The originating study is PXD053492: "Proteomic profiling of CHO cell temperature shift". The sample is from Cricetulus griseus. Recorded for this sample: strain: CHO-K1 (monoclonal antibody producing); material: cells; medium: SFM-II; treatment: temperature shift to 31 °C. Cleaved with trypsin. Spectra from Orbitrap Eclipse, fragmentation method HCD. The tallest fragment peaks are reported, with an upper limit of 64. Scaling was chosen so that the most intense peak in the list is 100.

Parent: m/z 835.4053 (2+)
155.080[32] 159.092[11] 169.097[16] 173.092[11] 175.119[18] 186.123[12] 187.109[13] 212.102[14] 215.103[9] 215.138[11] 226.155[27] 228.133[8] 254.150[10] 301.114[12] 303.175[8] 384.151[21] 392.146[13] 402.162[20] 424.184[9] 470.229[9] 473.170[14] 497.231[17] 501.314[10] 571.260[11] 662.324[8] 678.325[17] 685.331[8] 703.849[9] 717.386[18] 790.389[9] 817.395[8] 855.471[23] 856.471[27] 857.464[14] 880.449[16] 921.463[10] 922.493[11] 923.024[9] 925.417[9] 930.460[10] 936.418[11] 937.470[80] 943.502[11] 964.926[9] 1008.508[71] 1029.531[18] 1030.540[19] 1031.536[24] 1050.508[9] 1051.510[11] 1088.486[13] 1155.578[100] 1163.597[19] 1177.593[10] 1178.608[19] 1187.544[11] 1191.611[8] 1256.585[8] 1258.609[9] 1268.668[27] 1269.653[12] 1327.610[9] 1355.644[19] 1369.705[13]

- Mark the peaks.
  175.119 -> y1+, 215.138 -> TL internal, 228.133 -> NL internal, 301.114 -> b3+, 384.151 -> b4-H2O+, 402.162 -> b4+, 497.231 -> b5-H2O+, 501.314 -> y4+, 717.386 -> y6+, 880.449 -> y7+, 936.418 -> b9-NH3+, 937.470 -> y8+, 1008.508 -> y9+, 1155.578 -> y10+, 1268.668 -> y11+, 1369.705 -> y12+

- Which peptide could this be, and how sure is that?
  1. DGQTLFAGYTDNLVR, probability 99%

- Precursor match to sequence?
  The calculated value is m/z 835.4127, and the resulting error is -8.8 ppm.